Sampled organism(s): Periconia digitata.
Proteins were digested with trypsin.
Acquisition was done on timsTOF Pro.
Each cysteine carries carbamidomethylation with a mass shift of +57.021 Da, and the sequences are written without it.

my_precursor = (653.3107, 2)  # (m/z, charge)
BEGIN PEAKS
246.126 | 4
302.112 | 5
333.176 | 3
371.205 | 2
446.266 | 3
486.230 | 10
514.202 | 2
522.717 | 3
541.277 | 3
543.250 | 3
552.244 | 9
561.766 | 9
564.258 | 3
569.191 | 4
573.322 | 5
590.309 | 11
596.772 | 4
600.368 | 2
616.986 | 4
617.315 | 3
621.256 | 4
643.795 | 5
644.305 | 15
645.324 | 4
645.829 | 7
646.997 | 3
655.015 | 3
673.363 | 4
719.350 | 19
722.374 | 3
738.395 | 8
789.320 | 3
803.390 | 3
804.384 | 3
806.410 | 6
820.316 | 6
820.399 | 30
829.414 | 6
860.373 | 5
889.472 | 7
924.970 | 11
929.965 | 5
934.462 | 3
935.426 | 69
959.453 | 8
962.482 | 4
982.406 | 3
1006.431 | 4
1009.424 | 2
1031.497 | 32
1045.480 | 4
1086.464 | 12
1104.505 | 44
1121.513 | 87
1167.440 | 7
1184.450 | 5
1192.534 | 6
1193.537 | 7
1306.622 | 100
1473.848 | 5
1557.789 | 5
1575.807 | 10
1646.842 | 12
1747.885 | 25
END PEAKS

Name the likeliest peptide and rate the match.
LAWDTESGIADK
Confidence: secure

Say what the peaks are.
  1121.513 y10
  935.426 y9
  820.399 y8
  719.350 y7
  644.305 precursor-H2O^2+
  590.309 y6
  486.230 b4
  552.244 y10-H2O^2+
  1193.537 y11 13C
  1192.534 y11
  860.373 b8
  302.112 WD internal
  596.772 y11^2+
  333.176 y3
  371.205 b3

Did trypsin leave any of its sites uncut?
Missed cleavages: none.

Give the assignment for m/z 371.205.
m/z 371.205 is identified as b3, representing the first 3 residues (LAW), charge 1+.

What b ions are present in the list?
b3, b4 and b8.

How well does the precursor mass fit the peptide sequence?
The computed m/z is 653.3197; the error is therefore -13.8 ppm.